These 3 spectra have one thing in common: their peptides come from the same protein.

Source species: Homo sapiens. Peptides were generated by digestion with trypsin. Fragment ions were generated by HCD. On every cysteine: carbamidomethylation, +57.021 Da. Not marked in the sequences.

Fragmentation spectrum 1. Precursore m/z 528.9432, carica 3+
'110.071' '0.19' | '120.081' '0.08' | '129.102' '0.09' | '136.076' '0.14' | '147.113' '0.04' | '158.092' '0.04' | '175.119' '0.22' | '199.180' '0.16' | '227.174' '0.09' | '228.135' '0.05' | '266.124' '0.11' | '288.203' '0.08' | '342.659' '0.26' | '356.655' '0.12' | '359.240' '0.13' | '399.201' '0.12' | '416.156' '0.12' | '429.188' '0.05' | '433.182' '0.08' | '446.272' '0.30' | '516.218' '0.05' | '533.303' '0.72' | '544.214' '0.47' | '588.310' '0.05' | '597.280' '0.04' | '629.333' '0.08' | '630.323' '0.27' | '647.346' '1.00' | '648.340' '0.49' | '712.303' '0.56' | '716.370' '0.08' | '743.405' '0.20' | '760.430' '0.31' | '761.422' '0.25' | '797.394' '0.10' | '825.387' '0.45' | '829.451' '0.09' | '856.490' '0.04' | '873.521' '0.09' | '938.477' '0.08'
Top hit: N[Deamidated]YHQPAILNSSALR, near certain
Marked peaks:
'110.071' '0.19' imm. H | '120.081' '0.08' none | '129.102' '0.09' none | '136.076' '0.14' imm. Y | '147.113' '0.04' none | '158.092' '0.04' y1-NH3 | '175.119' '0.22' y1 | '199.180' '0.16' internal IL-CO | '227.174' '0.09' internal IL | '228.135' '0.05' internal LN | '266.124' '0.11' internal HQ | '288.203' '0.08' y2 | '342.659' '0.26' none | '356.655' '0.12' b6 2+ | '359.240' '0.13' y3 | '399.201' '0.12' none | '416.156' '0.12' b3 | '429.188' '0.05' internal YHQ | '433.182' '0.08' none | '446.272' '0.30' y4 | '516.218' '0.05' a4 | '533.303' '0.72' y5 | '544.214' '0.47' b4 | '588.310' '0.05' none | '597.280' '0.04' none | '629.333' '0.08' y6-H2O | '630.323' '0.27' y6-NH3 | '647.346' '1.00' y6 | '648.340' '0.49' none | '712.303' '0.56' b6 | '716.370' '0.08' none | '743.405' '0.20' y7-NH3 | '760.430' '0.31' y7 | '761.422' '0.25' none | '797.394' '0.10' a7 | '825.387' '0.45' b7 | '829.451' '0.09' none | '856.490' '0.04' y8-NH3 | '873.521' '0.09' y8 | '938.477' '0.08' b8

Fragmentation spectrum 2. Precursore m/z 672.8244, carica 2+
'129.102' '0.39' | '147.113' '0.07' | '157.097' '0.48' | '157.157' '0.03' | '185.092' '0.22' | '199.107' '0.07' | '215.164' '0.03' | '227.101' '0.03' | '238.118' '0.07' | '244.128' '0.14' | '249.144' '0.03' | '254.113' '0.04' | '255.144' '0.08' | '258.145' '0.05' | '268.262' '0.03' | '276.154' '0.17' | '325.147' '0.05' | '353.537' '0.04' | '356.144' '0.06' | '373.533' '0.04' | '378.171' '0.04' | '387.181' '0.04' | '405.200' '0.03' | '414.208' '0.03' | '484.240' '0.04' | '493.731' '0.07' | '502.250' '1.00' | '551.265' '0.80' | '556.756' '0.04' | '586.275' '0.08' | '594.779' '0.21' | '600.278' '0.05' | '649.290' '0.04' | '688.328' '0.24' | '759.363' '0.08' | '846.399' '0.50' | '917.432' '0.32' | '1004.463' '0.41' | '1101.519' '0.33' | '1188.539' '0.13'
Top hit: GVSPSASAWPEEK, near certain
Marked peaks:
'129.102' '0.39' a2 | '147.113' '0.07' y1 | '157.097' '0.48' b2 | '157.157' '0.03' none | '185.092' '0.22' internal SP | '199.107' '0.07' internal PE-CO | '215.164' '0.03' none | '227.101' '0.03' internal PE | '238.118' '0.07' none | '244.128' '0.14' b3 | '249.144' '0.03' none | '254.113' '0.04' none | '255.144' '0.08' none | '258.145' '0.05' y2-H2O | '268.262' '0.03' none | '276.154' '0.17' y2 | '325.147' '0.05' none | '353.537' '0.04' none | '356.144' '0.06' internal PEE | '373.533' '0.04' none | '378.171' '0.04' none | '387.181' '0.04' y3-H2O | '405.200' '0.03' y3 | '414.208' '0.03' none | '484.240' '0.04' y4-H2O | '493.731' '0.07' y9-H2O 2+ | '502.250' '1.00' y4 | '551.265' '0.80' y10 2+ | '556.756' '0.04' none | '586.275' '0.08' b7 | '594.779' '0.21' y11 2+ | '600.278' '0.05' internal PSASAW | '649.290' '0.04' none | '688.328' '0.24' y5 | '759.363' '0.08' y6 | '846.399' '0.50' y7 | '917.432' '0.32' y8 | '1004.463' '0.41' y9 | '1101.519' '0.33' y10 | '1188.539' '0.13' y11

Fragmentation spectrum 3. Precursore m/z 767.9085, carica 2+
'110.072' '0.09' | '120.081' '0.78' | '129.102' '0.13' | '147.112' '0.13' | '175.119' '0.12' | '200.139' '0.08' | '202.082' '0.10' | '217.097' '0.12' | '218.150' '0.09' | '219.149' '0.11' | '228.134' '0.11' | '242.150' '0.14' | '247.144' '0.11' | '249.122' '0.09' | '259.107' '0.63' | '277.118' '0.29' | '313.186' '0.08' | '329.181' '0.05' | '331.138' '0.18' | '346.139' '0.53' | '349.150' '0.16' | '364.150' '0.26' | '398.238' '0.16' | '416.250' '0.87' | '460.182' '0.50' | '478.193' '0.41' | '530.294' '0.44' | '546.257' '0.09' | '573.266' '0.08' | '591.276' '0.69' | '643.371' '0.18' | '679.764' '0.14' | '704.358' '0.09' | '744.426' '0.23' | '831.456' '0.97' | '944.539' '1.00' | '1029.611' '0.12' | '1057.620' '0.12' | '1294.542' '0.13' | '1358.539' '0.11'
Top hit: [Acetyl]-SFSNIISTLNPTAK, near certain
Marked peaks:
'110.072' '0.09' none | '120.081' '0.78' imm. F | '129.102' '0.13' y1-H2O | '147.112' '0.13' y1 | '175.119' '0.12' none | '200.139' '0.08' y2-H2O | '202.082' '0.10' internal SN | '217.097' '0.12' none | '218.150' '0.09' y2 | '219.149' '0.11' none | '228.134' '0.11' internal NI | '242.150' '0.14' none | '247.144' '0.11' none | '249.122' '0.09' a2 | '259.107' '0.63' b2-H2O | '277.118' '0.29' b2 | '313.186' '0.08' none | '329.181' '0.05' internal TLN | '331.138' '0.18' internal FSN-H2O | '346.139' '0.53' b3-H2O | '349.150' '0.16' internal FSN | '364.150' '0.26' b3 | '398.238' '0.16' y4-H2O | '416.250' '0.87' y4 | '460.182' '0.50' b4-H2O | '478.193' '0.41' b4 | '530.294' '0.44' y5 | '546.257' '0.09' none | '573.266' '0.08' b5-H2O | '591.276' '0.69' b5 | '643.371' '0.18' y6 | '679.764' '0.14' none | '704.358' '0.09' b6 | '744.426' '0.23' y7 | '831.456' '0.97' y8 | '944.539' '1.00' y9 | '1029.611' '0.12' none | '1057.620' '0.12' y10 | '1294.542' '0.13' none | '1358.539' '0.11' none

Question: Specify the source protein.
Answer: Glutaminyl-peptide cyclotransferase (QPCT, Q16769).

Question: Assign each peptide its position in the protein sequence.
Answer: GVSPSASAWPEEK (28-40), NYHQPAILNSSALR (41-54), SFSNIISTLNPTAK (119-132).

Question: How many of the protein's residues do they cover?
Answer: Sequence coverage: 41/361 residues, 11%.